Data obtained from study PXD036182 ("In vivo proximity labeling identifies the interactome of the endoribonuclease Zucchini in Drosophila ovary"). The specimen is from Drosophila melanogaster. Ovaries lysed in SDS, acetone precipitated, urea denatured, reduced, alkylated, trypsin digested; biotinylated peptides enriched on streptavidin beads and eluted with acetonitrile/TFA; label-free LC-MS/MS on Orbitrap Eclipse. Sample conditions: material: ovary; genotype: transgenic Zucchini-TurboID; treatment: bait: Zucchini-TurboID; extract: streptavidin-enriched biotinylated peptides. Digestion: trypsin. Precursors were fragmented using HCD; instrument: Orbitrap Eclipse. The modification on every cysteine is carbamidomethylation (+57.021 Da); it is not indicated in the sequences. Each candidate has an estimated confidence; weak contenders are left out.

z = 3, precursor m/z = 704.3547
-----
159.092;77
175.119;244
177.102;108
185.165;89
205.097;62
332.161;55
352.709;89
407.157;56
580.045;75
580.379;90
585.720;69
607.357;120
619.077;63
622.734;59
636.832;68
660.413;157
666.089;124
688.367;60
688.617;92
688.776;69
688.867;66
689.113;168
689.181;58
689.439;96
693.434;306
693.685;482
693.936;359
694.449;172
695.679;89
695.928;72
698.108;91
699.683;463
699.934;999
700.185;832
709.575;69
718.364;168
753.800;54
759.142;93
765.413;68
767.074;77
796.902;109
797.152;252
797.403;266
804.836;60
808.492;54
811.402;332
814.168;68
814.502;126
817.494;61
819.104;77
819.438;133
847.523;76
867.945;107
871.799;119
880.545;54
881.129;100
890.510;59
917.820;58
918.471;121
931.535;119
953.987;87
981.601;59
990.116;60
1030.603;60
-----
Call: GFATLWYSHPRKYGQGSR
Estimated confidence: probable, 90%
PTMs: none
Mass error: -3.5 ppm
Observed mass: 2110.042 Da
Peak assignments: 159.092 = imm(W) | 175.119 = y1 | 177.102 = a2 | 205.097 = b2 | 636.832 = y11 2+ | 718.364 = y12 2+ | 811.402 = y13 2+ | 867.945 = y14 2+ | 918.471 = y15 2+ | 953.987 = y16 2+